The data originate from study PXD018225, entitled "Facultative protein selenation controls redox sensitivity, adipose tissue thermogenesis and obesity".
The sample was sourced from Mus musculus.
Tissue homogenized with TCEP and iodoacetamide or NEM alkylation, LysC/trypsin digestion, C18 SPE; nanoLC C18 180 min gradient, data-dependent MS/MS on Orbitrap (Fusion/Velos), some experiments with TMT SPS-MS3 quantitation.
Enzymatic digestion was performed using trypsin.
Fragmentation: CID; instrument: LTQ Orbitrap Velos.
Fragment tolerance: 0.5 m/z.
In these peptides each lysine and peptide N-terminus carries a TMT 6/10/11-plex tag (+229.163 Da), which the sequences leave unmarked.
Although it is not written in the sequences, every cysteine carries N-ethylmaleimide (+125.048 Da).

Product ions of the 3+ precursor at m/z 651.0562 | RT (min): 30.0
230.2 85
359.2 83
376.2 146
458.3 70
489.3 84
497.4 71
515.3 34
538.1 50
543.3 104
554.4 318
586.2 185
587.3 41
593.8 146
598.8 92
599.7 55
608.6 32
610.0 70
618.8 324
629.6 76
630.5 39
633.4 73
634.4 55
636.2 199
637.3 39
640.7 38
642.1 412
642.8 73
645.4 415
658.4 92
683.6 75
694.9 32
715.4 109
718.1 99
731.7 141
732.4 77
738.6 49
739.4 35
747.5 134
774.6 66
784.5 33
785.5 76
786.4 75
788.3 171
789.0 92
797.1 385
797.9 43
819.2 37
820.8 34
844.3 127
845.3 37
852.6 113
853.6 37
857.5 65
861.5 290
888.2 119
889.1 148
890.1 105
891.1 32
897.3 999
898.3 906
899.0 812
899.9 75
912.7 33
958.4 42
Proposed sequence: EVQEENKFLK (near certain)
Modified residues: only the fixed ones
Mass error: +3.7 ppm
Residues the ladder does not order: none
Peak labels: 359.2 (b1 or y1-NH3), 376.2 (y1), 458.3 (b2), 489.3 (y2), 497.4 (y4^2), 554.4 (y5^2), 586.2 (b3), 587.3 (b3+i), 618.8 (y6^2), 658.4 (b7^2), 683.6 (y7^2), 715.4 (b4), 731.7 (b8^2), 747.5 (y8^2), 797.1 (y9^2), 844.3 (b5), 845.3 (b5+i), 958.4 (b6)